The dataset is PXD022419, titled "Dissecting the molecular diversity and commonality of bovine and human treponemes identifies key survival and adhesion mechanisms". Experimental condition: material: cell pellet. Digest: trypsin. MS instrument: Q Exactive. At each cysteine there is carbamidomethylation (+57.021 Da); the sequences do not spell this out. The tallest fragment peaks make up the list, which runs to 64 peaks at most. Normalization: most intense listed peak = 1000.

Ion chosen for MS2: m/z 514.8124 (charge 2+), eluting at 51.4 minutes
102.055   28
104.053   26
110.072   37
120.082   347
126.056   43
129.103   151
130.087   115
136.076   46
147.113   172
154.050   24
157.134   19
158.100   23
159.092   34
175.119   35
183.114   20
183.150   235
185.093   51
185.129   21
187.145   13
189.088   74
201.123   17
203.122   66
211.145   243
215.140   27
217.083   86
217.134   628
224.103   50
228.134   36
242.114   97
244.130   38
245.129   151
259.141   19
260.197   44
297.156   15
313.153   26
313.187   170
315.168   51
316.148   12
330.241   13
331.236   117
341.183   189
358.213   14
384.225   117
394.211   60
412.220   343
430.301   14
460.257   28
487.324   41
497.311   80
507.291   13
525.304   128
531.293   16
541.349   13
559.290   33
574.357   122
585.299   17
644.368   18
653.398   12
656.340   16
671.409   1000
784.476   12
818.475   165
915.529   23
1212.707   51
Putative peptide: LPFPSGVAIK (0.99)
Mods: none
Calculated mass: 1027.6066 Da
Precursor error: +3.5 ppm
Intensity explained: 78%
Bonds covered: 9 of 9
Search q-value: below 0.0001
Fragment matches: 671.409 [y7] | 217.134 [int. PF-CO] | 120.082 [immonium F] | 412.220 [int. PSGVA] | 211.145 [b2] | 183.150 [a2] | 341.183 [int. PSGV] | 147.113 [y1] | 818.475 [y8] | 129.103 [y1-H2O] | 245.129 [int. PF] | 525.304 [int. PSGVAI] | 574.357 [y6] | 331.236 [y3] | 130.087 [y1-NH3] | 242.114 [int. PSG] | 185.093 [int. PS] | 315.168 [int. SGVA] | 224.103 [int. PSG-H2O] | 260.197 [y2] | 487.324 [y5] | 244.130 [int. SGV] | 228.134 [int. GVA] | 915.529 [y9] | 185.129 [int. AI] | 157.134 [int. AI-CO] | 358.213 [b3] | 430.301 [y4] | 653.398 [y7-H2O]